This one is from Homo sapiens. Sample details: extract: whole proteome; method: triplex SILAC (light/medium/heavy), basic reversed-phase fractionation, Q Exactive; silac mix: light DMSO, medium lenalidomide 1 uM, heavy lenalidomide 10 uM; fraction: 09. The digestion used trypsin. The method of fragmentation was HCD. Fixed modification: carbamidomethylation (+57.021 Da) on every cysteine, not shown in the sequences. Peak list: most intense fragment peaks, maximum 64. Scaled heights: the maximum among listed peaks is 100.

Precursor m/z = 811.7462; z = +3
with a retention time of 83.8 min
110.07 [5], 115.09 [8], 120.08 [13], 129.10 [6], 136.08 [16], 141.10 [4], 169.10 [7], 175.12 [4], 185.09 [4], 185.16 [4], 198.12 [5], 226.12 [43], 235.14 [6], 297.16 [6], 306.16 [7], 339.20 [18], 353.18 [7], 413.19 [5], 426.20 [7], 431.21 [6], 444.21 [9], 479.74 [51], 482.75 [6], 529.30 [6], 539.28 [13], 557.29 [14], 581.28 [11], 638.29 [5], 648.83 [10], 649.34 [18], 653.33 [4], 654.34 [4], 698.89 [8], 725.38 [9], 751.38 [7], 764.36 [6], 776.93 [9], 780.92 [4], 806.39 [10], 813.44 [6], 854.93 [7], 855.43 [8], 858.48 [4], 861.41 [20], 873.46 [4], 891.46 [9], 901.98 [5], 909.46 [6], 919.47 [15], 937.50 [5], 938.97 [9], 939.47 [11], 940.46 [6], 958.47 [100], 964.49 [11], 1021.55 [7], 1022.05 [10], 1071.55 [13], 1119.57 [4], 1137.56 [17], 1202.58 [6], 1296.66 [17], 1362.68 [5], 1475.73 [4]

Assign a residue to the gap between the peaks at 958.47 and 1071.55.
Between the peaks lies a gap of 113.08, matching leucine or isoleucine (L/I), for which the residue mass is 113.08.

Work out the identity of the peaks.
- 141.10: int(PA-CO)
- 169.10: int(PA)
- 175.12: y1
- 185.09: int(PS)
- 198.12: int(PQ-CO)
- 226.12: int(PQ)
- 297.16: b4-H2O
- 306.16: y2
- 339.20: int(PQL)
- 353.18: int(PAPS)
- 413.19: int(PSPM)
- 426.20: b5-H2O
- 431.21: y7^2
- 444.21: b5
- 479.74: y8^2
- 529.30: a6
- 539.28: b6-H2O
- 557.29: b6
- 581.28: int(PAPSPM)
- 648.83: y11^2
- 649.34: y5
- 654.34: b7
- 725.38: b8
- 764.36: y6
- 806.39: y14^2
- 854.93: y15^2
- 855.43: y15^2 M+1
- 861.41: y7
- 891.46: b10-H2O
- 909.46: b10
- 938.97: y17^2
- 939.47: y17^2 M+1
- 940.46: y8-H2O
- 958.47: y8
- 1071.55: y9
- 1137.56: b12
- 1296.66: y11
- 1362.68: b14

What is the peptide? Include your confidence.
AGSVELPAPSPMPQLPPDTLEMR
How sure: very strong, 99%

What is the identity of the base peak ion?
Identity of m/z 958.47: y8 - the last 8 residues (PPDTLEMR), charge 1+.